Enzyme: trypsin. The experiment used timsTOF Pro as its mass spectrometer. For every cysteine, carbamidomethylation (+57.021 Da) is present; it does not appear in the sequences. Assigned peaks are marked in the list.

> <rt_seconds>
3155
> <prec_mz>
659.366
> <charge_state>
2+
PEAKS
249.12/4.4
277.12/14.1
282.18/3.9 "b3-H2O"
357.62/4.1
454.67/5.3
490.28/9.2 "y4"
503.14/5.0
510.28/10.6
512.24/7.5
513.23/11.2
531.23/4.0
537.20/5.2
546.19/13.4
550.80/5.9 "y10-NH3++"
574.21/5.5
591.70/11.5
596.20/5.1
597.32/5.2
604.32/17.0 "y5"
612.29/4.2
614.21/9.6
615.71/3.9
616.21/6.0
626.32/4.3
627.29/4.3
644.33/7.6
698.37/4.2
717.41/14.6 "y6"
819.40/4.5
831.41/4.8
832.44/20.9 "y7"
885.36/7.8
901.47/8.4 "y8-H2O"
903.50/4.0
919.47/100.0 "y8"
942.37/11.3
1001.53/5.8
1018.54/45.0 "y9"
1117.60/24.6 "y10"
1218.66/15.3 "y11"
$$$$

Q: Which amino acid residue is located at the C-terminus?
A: K (lysine).

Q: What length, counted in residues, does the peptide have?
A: 12 residues in total.

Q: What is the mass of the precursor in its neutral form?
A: Mass (neutral) 1316.717 Da, computed as (m/z − 1.00728) × 2.

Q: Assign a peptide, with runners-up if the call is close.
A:
* VTVVSDLNTLEK: secure

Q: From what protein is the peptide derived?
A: Aminopeptidase W07G4.4 (LOC113070754, A0A6P6MTH3, Carassius auratus), residues 209 to 220.